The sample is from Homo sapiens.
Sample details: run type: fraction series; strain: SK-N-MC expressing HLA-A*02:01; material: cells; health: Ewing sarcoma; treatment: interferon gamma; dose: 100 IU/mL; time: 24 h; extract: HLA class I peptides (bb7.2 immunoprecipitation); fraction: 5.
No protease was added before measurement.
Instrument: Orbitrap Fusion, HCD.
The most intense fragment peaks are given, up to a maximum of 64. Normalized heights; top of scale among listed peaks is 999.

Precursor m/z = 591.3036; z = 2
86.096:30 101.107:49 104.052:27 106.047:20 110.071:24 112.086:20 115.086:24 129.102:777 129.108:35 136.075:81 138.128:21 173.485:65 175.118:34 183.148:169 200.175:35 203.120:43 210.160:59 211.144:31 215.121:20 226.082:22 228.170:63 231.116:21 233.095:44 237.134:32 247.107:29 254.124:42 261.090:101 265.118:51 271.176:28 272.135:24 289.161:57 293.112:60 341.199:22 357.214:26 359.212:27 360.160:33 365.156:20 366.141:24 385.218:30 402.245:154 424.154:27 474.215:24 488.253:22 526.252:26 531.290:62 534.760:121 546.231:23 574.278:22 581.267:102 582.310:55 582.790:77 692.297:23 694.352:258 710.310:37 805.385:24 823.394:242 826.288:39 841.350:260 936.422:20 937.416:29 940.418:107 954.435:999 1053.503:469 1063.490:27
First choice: KVMEYENRI (prob. 0.99)
Molecular formula: C51H84N14O16S | Neutral mass: 1180.593 Da | Stretches of unproven order: N7-I9
Labelled peaks: 86.096: imm L/I | 101.107: a1 | 104.052: imm M | 112.086: imm R-NH3 | 136.075: imm Y | 200.175: a2 | 203.120: internal VM-CO | 210.160: b2-H2O | 211.144: b2-NH3 | 228.170: b2 | 231.116: internal VM | 233.095: internal ME-CO | 261.090: internal ME | 265.118: internal EY-CO | 271.176: y2-NH3 | 293.112: internal EY | 341.199: b3-H2O | 359.212: b3 | 360.160: internal VME | 385.218: y3-NH3 | 402.245: y3 | 424.154: internal MEY | 488.253: b4 | 531.290: y4 | 582.790: prec-NH3^2 | 694.352: y5 | 805.385: y6-H2O | 823.394: y6 | 936.422: y7-H2O | 937.416: y7-NH3 | 954.435: y7 | 1053.503: y8